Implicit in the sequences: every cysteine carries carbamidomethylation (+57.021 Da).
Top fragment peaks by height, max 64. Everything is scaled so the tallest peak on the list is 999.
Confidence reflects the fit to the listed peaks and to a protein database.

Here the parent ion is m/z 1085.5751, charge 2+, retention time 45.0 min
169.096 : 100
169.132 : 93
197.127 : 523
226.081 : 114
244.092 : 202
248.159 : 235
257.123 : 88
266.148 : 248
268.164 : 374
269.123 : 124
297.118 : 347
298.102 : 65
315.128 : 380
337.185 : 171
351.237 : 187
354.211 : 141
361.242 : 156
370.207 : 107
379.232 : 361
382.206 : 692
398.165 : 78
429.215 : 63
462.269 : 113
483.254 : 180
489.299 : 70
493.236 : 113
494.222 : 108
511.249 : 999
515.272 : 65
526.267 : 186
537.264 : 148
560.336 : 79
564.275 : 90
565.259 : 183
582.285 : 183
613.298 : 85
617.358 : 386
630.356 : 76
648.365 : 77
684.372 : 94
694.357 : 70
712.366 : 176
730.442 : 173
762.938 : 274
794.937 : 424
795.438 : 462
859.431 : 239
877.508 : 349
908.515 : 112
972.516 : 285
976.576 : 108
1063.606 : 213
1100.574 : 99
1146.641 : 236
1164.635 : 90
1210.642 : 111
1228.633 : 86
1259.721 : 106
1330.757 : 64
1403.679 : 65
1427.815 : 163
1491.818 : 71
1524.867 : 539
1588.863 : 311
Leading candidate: [Delta:H(2)C(2)]-LGANEAPPAIM[Oxidation]SVFIGAQLTK [0.85]; alternatively something else [0.15]
Matched intensity: 83%
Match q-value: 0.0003
Organism: Flavobacterium johnsoniae
Fragment ions:
* 169.096 = int(AP)
* 169.132 = a2
* 197.127 = b2
* 226.081 = int(NE-H2O)
* 244.092 = int(NE)
* 248.159 = y2
* 257.123 = int(GAQ)
* 266.148 = int(APP)
* 268.164 = b3
* 297.118 = int(ANE-H2O)
* 315.128 = int(ANE)
* 337.185 = int(APPA)
* 354.211 = a4
* 361.242 = y3
* 370.207 = int(IGAQ)
* 379.232 = int(PPAI)
* 382.206 = b4
* 429.215 = int(PAIM[Oxidation])
* 483.254 = a5
* 489.299 = y4
* 493.236 = b5-H2O
* 494.222 = b5-NH3
* 511.249 = b5
* 526.267 = int(PPAIM[Oxidation])
* 560.336 = y5
* 564.275 = b6-H2O
* 565.259 = b6-NH3
* 582.285 = b6
* 613.298 = int(PPAIM[Oxidation]S)
* 617.358 = y6
* 730.442 = y7
* 762.938 = y15-CH4SO(2+)
* 794.937 = y15(2+)
* 795.438 = y15(2+) 13C
* 877.508 = y8
* 976.576 = y9
* 1063.606 = y10
* 1146.641 = y11-CH4SO
* 1210.642 = y11
* 1259.721 = y12-CH4SO
* 1330.757 = y13-CH4SO
* 1427.815 = y14-CH4SO
* 1491.818 = y14
* 1524.867 = y15-CH4SO
* 1588.863 = y15

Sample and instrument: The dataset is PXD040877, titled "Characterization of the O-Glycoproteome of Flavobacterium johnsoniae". The sample under study is from Flavobacterium johnsoniae UW101. Experimental condition: strain: UW101; material: soluble fraction; extract: SDS-PAGE gel bands, trypsin digest. The digest was prepared with trypsin. Note that the instrument was Orbitrap Fusion Lumos.